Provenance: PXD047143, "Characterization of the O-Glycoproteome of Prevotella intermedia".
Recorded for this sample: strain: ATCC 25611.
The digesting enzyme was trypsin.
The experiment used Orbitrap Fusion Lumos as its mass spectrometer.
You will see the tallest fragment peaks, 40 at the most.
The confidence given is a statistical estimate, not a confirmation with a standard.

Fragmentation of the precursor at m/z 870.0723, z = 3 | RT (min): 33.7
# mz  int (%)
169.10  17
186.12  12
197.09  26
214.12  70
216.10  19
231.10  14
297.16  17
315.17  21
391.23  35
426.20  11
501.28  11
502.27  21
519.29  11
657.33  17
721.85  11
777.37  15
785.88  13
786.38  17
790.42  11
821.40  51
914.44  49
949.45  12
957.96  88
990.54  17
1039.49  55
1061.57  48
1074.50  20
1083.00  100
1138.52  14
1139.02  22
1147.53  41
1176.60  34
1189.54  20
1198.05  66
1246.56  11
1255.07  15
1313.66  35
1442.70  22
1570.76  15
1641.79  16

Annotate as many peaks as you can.
y18(2+): 1083.00
y16(2+): 957.96
b2: 214.12
y20(2+): 1198.05
y17(2+): 1039.49
y14(2+): 821.40
y15(2+): 914.44
y9: 1061.57
y19(2+): 1147.53
y11: 1313.66
y3: 391.23
y10: 1176.60
b2-NH3: 197.09
y19-NH3(2+): 1139.02
y12: 1442.70
b3: 315.17
y4-NH3: 502.27
y20-NH3(2+): 1189.54
y18-NH3(2+): 1074.50
NT internal: 216.10
y11(2+): 657.33
y13(2+) 13C: 786.38
b3-H2O: 297.16
y8: 990.54
y14: 1641.79
y21(2+): 1255.07
y13-NH3(2+): 777.37
y13: 1570.76
y19-H2O(2+): 1138.52
TE internal: 231.10
y13(2+): 785.88
y16-NH3(2+): 949.45
a2: 186.12
y4: 519.29
y4-H2O: 501.28
y6: 790.42
y12(2+): 721.85
y21-NH3(2+): 1246.56
b4-H2O: 426.20

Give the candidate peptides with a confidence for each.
{"VNTESYSWAQEHDASLRDQPFK": 0.99}

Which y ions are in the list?
y3, y4, y6, y8, y9, y10, y11, y12, y13, y14, y15, y16, y17, y18, y19, y20 and y21.

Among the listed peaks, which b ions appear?
b2 and b3.

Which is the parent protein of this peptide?
TonB-dependent receptor (CUB97_04060, A0A2M8M8G2), residues 546 to 567 (shared; other genes: 7).

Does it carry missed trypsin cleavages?
1: after R17.